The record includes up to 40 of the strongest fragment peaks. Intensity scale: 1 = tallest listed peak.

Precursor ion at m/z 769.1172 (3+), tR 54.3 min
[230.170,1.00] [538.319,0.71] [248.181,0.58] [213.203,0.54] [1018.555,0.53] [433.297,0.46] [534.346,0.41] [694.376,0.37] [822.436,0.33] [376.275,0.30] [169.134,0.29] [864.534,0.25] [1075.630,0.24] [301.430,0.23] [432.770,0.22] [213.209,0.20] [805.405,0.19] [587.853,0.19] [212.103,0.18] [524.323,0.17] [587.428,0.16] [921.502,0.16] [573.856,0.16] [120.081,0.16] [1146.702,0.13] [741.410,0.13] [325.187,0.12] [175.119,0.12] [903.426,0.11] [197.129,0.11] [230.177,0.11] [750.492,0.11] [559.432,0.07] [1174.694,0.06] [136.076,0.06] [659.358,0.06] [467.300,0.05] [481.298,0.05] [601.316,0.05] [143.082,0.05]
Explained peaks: 136.076 [Y immonium], 169.134 [PV-CO internal], 197.129 [PV internal], 212.103 [NP internal], 230.170 [intact tag], 325.187 [PVQ internal], 376.275 [y1], 432.770 [b3++], 433.297 [y2], 481.298 [b4++], 534.346 [y3], 538.319 [b5++], 559.432 [a1], 587.428 [b1], 587.853 [b6++], 694.376 [y4], 750.492 [b2], 805.405 [y5-NH3], 822.436 [y5], 864.534 [b3], 921.502 [y6], 1018.555 [y7], 1075.630 [b5], 1146.702 [a6], 1174.694 [b6]
Assignment: [+229.1629]-K[+229.1629]YNPNVLPVQC[+57.0215]TGK[+229.1629] [99%]
Modifications: a TMT 6/10/11-plex tag on the N-terminus, a TMT 6/10/11-plex tag on K1, carbamidomethylation on C11 and a TMT 6/10/11-plex tag on K14 | Monoisotopic mass: 2304.3233 Da | Precursor mass error: +2.8 ppm | Matched intensity: 71% | Cleavages seen: 13 of 13 | Protein match: Sodium/potassium-transporting ATPase subunit beta-1 (Atp1b1, P14094) | Position in protein: 204-217 | Species: Mus musculus | Precursor neutral mass: 2304.330 Da | Cleavage: one end was not made by the enzyme | Order not fixed by the main ion series: none

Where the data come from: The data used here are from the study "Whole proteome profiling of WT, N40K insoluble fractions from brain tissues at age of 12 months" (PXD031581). Organism of origin: Mus musculus. The peptides come from proteins digested with trypsin. Spectra were acquired by HCD fragmentation; the instrument was Q Exactive HF.